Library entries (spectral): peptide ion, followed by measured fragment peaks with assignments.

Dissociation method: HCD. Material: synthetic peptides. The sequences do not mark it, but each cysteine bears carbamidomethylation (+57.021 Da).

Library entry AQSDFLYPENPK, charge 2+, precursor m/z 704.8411
[120.08:12] imm(F)
[129.10:22] y1-H2O
[136.08:10] imm(Y)
[143.12:10]
[175.12:15]
[183.08:25] b2-NH3
[200.10:39] b2
[239.15:10]
[240.13:14]
[244.17:15] y2
[272.12:35]
[288.20:26]
[339.20:11]
[341.14:26] internal-PEN
[350.14:15] internal-SDF
[357.21:15]
[358.21:29] y3
[417.25:14]
[503.76:15]
[504.26:12]
[567.28:11] y5-NH3
[584.30:100] y5
[597.33:9]
[597.82:39]
[655.34:22]
[695.33:11]
[695.86:13]
[696.34:33]
[697.33:12]
[747.37:43] y6
[766.37:21]
[767.38:42]
[860.45:16] y7
[894.47:11]
[895.47:33]
[1006.52:13]
[1007.52:21] y8
[1023.53:21]
[1024.53:34]
[1209.58:26] y10
ID confidence: high, 99%

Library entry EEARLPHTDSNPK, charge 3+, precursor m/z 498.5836
[110.07:37] imm(H)
[129.10:78] y1-H2O
[130.09:15] y1-NH3
[147.11:34] y1
[195.08:15]
[203.10:16]
[217.08:17] internal-TD
[226.12:18]
[226.15:52] y2-H2O
[231.10:26] a2
[235.12:20] internal-PH
[244.17:100] y2
[394.21:59]
[403.22:34]
[408.21:17] b7-H2O^2+
[417.21:20] b7^2+
[445.24:39] y4
[458.73:15] b8-H2O^2+
[467.74:15] b8^2+
[468.22:61] b4-H2O
[486.23:39] b4
[486.58:17]
[492.58:17] p-H2O^3+
[507.24:18]
[516.25:38] b9-H2O^2+
[525.25:27] b9^2+
[550.76:17]
[553.32:14]
[559.77:24] b10-H2O^2+
[560.27:36] y5
[568.77:16] b10^2+
[571.32:24] a5
[581.30:39] b5-H2O
[594.28:18]
[599.32:61] b5
[607.78:25]
[616.78:24] b11-H2O^2+
[617.29:24] b11-H2O^2+ 13C
[661.31:47] y6
[833.43:15] b7
ID confidence: high, 99%

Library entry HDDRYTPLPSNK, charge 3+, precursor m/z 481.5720
[110.07:38] imm(H)
[129.10:54] y1-H2O
[130.09:14] y1-NH3
[147.11:25] y1
[226.12:19]
[244.13:8] y2-NH3
[253.09:15] b2
[261.16:13] y2
[262.61:8] b4^2+
[299.14:10] internal-PSN
[300.12:11]
[328.19:8] y6^2+
[372.66:8]
[380.67:8]
[385.66:9] b6-H2O^2+
[394.67:40] b6^2+
[410.20:8]
[421.18:33]
[428.22:7] y4-NH3
[434.19:12] b7-H2O^2+
[443.20:13] b7^2+
[445.24:46] y4
[466.90:26]
[469.57:8]
[469.90:15]
[475.57:44] p-H2O^3+
[475.90:66] p-NH3^3+
[485.74:40]
[499.74:100] b8^2+
[548.27:12] b9^2+
[582.78:15] b10-H2O^2+
[591.78:25] b10^2+
[595.81:16] y10^2+
[640.30:7] b11-NH3^2+
[648.80:9] b11^2+
[649.30:22]
[653.33:34] y11^2+
[655.38:14] y6
[788.33:8] b6
[998.47:24] b8
ID confidence: high, 99%

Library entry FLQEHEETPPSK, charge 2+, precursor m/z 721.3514
[101.07:9] imm(Q)
[120.08:7] imm(F)
[129.10:5] y1-H2O
[147.11:9] y1
[233.16:29] a2
[258.11:8] internal-QE
[261.16:14] b2
[300.16:5]
[331.20:22] y3
[389.22:14] b3
[410.24:9] y4-H2O
[428.25:100] y4
[462.73:7] y8^2+
[518.26:9] b4
[529.29:21] y5
[534.24:6]
[573.77:6]
[582.27:25] y10-H2O^2+
[582.76:43] y10-NH3^2+
[591.28:39] y10^2+
[627.33:5] a5
[638.81:5] y11-H2O^2+
[647.82:21] y11^2+
[655.32:15] b5
[658.34:7] y6
[699.34:14]
[703.32:8]
[703.83:7]
[712.35:40] p-H2O^2+
[712.84:43] p-NH3^2+
[784.36:10] b6
[787.39:21] y7
[913.40:21] b7
[924.44:33] y8
[996.43:19] b8-H2O
[1014.45:61] b8
[1053.48:37] y9
[1111.50:7] b9
[1164.52:7] y10-NH3
[1181.54:20] y10
ID confidence: high, 99%